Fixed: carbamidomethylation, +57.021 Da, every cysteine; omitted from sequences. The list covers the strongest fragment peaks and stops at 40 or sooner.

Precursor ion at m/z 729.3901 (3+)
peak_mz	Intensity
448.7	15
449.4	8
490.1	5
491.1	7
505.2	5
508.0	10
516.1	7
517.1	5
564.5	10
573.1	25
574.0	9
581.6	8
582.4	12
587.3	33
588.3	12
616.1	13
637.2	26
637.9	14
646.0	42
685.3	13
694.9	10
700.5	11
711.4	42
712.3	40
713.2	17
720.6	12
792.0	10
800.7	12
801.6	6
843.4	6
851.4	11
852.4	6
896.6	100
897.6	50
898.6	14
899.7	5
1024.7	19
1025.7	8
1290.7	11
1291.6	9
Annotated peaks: y7 587.3; y8 700.5; y10 896.6; y11 1024.7; b8 851.4; b12 1290.7; b12 2+ 646.0; b15 2+ 800.7; y7 isotope 588.3; b8 isotope 852.4; y10 isotope 897.6; y11 isotope 1025.7; b12 isotope 1291.6
Putative peptide: HTVTNSPNPTLQPVIPGGAASK 90%
Molecular formula: C95H156N28O31
Precursor error: -0.3 ppm
Explained intensity: 48%
Species: Saccharomyces cerevisiae
Stretches of unproven order: H1-N8, P9-L11, P13-V14, P16-K22

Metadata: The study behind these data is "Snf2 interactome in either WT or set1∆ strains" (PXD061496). Sampled organism(s): Saccharomyces cerevisiae. The sample: material: Snf2-GFP affinity purification; extract: GFP nanobody pull-down, in-gel trypsin digest. The protease used was trypsin. Acquisition instrument: Orbitrap Fusion. MS2 resolution: low (0.5 m/z tolerance).